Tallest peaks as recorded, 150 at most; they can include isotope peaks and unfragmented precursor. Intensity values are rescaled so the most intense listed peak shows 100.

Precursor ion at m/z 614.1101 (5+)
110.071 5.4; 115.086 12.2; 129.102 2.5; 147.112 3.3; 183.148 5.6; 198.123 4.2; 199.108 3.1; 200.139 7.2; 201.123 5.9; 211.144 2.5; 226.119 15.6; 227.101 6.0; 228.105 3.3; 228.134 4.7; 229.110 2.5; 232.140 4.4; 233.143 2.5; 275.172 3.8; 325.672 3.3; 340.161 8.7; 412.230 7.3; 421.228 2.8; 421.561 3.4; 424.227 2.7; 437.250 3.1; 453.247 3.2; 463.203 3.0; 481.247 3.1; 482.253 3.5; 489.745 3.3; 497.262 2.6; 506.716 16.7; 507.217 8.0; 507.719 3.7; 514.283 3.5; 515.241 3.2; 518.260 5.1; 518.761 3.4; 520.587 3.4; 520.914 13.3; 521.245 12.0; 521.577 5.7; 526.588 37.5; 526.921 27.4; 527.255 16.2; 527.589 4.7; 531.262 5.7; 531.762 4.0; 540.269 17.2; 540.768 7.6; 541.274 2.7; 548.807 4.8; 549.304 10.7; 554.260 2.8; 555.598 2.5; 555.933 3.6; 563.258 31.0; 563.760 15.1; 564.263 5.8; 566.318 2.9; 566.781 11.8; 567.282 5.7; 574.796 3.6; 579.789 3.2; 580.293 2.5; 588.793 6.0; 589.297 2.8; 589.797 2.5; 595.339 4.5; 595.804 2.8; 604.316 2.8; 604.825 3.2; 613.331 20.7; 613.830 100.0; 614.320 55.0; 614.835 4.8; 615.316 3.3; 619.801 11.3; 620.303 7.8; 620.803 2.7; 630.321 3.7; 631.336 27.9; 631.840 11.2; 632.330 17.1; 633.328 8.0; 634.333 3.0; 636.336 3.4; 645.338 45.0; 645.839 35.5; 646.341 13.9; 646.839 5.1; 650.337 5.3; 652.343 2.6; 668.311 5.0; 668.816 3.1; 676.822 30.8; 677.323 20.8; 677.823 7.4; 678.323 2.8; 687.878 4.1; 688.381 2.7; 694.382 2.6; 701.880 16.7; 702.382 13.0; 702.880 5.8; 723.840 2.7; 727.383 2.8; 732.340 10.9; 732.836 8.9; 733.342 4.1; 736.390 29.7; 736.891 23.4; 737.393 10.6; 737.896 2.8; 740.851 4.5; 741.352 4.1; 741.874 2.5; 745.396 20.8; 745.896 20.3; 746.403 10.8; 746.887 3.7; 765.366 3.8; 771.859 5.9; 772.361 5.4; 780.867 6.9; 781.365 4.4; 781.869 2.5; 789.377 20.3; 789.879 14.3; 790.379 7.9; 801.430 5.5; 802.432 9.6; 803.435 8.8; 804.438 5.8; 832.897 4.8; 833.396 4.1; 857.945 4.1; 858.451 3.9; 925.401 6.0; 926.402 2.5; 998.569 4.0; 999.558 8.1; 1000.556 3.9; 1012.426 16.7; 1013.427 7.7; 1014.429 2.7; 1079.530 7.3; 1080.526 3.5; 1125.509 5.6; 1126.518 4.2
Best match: VSIHSLGHM[Oxidation]TPILSPQNLLSC[Carbamidomethyl]DTHHQK
Match probability: 99%
Modified residues: oxidation on M9 and carbamidomethylation on C21 | Formula: C131H212N40O41S2 | Precursor error: -1.1 ppm | Intensity explained: 66% | Bonds covered: 19 of 26 | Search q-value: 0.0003 | From protein: Tubulointerstitial nephritis antigen-like (Tinagl1, Q9EQT5) | Position in protein: 241-267 | Protein's organism: Rattus norvegicus | Residues whose order the peaks leave open: V1-H4, S5-G7, H8-M9, T23-H24
What each peak is: 110.071 [Imm-H], 129.102 [y1-H2O], 147.112 [y1], 183.148 [internal PI-CO], 198.123 [internal PQ-CO], 199.108 [internal TP], 200.139 [internal NL-CO], 201.123 [internal SI], 211.144 [internal PI], 226.119 [internal PQ], 228.134 [internal NL], 275.172 [y2], 325.672 [y5++], 340.161 [internal PQN], 412.230 [y3], 437.250 [b4], 453.247 [internal PQNL], 463.203 [y7++], 489.745 [b9++], 497.262 [b14+++], 506.716 [y8++], 507.217 [y8++ 13C], 507.719 [y8++ 13C2], 526.588 [y13+++], 526.921 [y13+++ 13C], 527.255 [y13+++ 13C2], 527.589 [y13+++ 13C3], 531.262 [b10-H2O++], 531.762 [b10-H2O++ 13C], 540.269 [b10++], 540.768 [b10++ 13C], 541.274 [b10++ 13C2], 555.598 [y14+++], 555.933 [y14+++ 13C], 563.258 [y9++], 563.760 [y9++ 13C], 564.263 [y9++ 13C2], 579.789 [b11-H2O++], 580.293 [b11-H2O++ 13C], 588.793 [b11++], 589.297 [b11++ 13C], 589.797 [b11++ 13C2], 619.801 [y10++], 620.303 [y10++ 13C], 620.803 [y10++ 13C2], 632.330 [y5-H2O], 633.328 [y5-H2O 13C], 634.333 [y5-H2O 13C2], 636.336 [b12-H2O++], 645.338 [b12++], 645.839 [b12++ 13C], 646.341 [b12++ 13C2], 646.839 [b12++ 13C3], 650.337 [y5], 668.311 [y11-NH3++], 668.816 [y11-NH3++ 13C], 676.822 [y11++], 677.323 [y11++ 13C], 677.823 [y11++ 13C2], 678.323 [y11++ 13C3], 694.382 [b7], 701.880 [b13++], 702.382 [b13++ 13C], 702.880 [b13++ 13C2], 732.340 [y12-NH3++], 732.836 [y12-NH3++ 13C], 733.342 [y12-NH3++ 13C2], 736.390 [b14-H2O++], 736.891 [b14-H2O++ 13C], 737.393 [b14-H2O++ 13C2], 737.896 [b14-H2O++ 13C3], 740.851 [y12++], 741.352 [y12++ 13C], 745.396 [b14++], 745.896 [b14++ 13C], 746.403 [b14++ 13C2], 765.366 [y6], 780.867 [y13-NH3++], 781.365 [y13-NH3++ 13C], 781.869 [y13-NH3++ 13C2], 789.377 [y13++], 789.879 [y13++ 13C], 790.379 [y13++ 13C2], 832.897 [y14++], 833.396 [y14++ 13C], 857.945 [b16++], 858.451 [b16++ 13C], 925.401 [y7], 926.402 [y7 13C], 1012.426 [y8], 1013.427 [y8 13C], 1014.429 [y8 13C2], 1079.530 [b10], 1080.526 [b10 13C], 1125.509 [y9], 1126.518 [y9 13C]

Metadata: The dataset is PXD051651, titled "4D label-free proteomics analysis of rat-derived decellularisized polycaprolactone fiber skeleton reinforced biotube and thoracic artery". Sample species: Rattus norvegicus. The sample: material: decellularized polycaprolactone fiber reinforced biotube. The proteins had been digested by trypsin. Fragmentation: HCD; instrument: Orbitrap Fusion.